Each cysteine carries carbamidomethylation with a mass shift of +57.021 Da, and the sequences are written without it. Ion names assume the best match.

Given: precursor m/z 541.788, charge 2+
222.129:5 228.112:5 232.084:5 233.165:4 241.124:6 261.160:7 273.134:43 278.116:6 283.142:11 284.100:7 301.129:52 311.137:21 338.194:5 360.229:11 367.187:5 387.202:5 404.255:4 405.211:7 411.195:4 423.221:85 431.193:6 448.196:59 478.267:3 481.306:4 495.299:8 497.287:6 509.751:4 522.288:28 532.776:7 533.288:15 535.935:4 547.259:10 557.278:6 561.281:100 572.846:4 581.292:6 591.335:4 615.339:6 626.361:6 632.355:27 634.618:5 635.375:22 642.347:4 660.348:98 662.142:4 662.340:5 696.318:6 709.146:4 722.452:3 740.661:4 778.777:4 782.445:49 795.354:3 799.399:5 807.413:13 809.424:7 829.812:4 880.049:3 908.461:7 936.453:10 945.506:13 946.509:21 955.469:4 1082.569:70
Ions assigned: 561.281 [b4], 660.348 [b5], 423.221 [y3], 1082.569 [precursor], 448.196 [b3], 301.129 [b2], 782.445 [y6], 273.134 [a2], 522.288 [y4], 632.355 [a5], 635.375 [y5], 311.137 [int YF], 533.288 [a4], 807.413 [b6], 945.506 [y7], 360.229 [int FLV], 283.142 [int YF-CO], 936.453 [b7], 405.211 [y3-H2O], 908.461 [a7], 261.160 [int FL], 532.776 [precursor-H2O^2+], 233.165 [int FL-CO]
Plausible peptides:
  HYFLVFEK: high
Monoisotopic mass: 1081.5597 Da
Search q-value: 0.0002
Observed mass: 1081.561 Da
Peptide ends: one end was not made by the enzyme
Residues the ladder does not order: none

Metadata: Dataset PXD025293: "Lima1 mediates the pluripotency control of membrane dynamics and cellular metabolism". Material from Mus musculus was analysed. Sample conditions: treatment: proximity-dependent biotinylation of Lima1 interactors; extract: anti-biotin antibody enrichment of biotinylated peptides. Peptides were generated by digestion with trypsin. The instrument in this experiment was timsTOF Pro. Peaks come from MaxQuant's processed lists, in which most multiply charged fragments are given as 1+.